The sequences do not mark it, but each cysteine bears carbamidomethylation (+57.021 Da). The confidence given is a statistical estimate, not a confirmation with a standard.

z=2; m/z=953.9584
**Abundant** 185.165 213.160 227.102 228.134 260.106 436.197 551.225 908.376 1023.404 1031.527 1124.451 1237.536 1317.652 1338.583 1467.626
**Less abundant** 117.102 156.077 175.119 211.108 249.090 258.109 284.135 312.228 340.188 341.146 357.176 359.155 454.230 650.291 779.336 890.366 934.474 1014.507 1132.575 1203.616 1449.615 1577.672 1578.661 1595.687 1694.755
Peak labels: 175.119 (y1), 185.165 (a2), 213.160 (b2), 228.134 (VQ internal), 258.109 (QE internal), 312.228 (b3), 341.146 (QET-H2O internal), 357.176 (VQE internal), 359.155 (QET internal), 436.197 (y3), 551.225 (y4), 650.291 (y5), 779.336 (y6), 890.366 (y7-H2O), 908.376 (y7), 1023.404 (y8), 1124.451 (y9), 1237.536 (y10), 1338.583 (y11), 1449.615 (y12-H2O), 1467.626 (y12), 1577.672 (y13-H2O), 1578.661 (y13-NH3), 1595.687 (y13), 1694.755 (y14)
Possible identities: {"LVVQETLTDEEVDTCR": "firm, 99%"}
Formula: C78H131N21O32S | Theoretical neutral mass: 1905.8990 Da | Mass error: +1.7 ppm | Share of listed intensity explained: 70% | Precursor neutral mass: 1905.902 Da | Order taken from the database: L1-V2, T14-C15

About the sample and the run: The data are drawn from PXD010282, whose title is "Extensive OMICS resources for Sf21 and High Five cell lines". Species in the dataset: Spodoptera frugiperda and Trichoplusia ni. Sample details: strain: Sf21; material: cells; extract: tryptic peptides, high pH reversed-phase prefractionated; method: MaxQuant Andromeda peak list, HCD FTMS. Digestion of the proteins employed trypsin. Fragment m/z values are singly charged equivalents where a charge could be assigned, and as recorded otherwise.